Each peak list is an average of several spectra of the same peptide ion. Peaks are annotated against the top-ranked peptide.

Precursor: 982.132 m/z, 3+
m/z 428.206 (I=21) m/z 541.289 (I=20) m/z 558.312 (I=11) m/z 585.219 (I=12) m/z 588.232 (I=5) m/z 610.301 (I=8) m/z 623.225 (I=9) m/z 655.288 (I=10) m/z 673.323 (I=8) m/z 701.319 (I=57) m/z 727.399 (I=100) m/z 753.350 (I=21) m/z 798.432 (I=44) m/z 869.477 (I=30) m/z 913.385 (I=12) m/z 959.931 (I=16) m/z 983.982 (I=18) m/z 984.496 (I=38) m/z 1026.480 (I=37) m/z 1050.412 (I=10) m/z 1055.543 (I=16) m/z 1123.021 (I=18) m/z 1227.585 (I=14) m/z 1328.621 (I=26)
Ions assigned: 428.206 b4+, 541.289 b5+, 673.323 a6+, 701.319 b6+, 727.399 y7+, 798.432 y8+, 869.477 y9+, 913.385 b8+, 959.931 y19++, 984.496 y10+, 1026.480 b9+, 1055.543 y11+, 1227.585 y13+, 1328.621 y14+
Top hit: AVQELC(cam)PDLPC(cam)AVYTGDADAAPEALAAR [0.90]
Mods: carbamidomethylation on C6 and carbamidomethylation on C11
Matched intensity: 78%
Bonds covered: 12 of 27
Order taken from the database: A1-E4, P7-D8, P10-Y14, G16-D17, P22-R28

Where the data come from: Sample origin: Zea mays. These are CID spectra.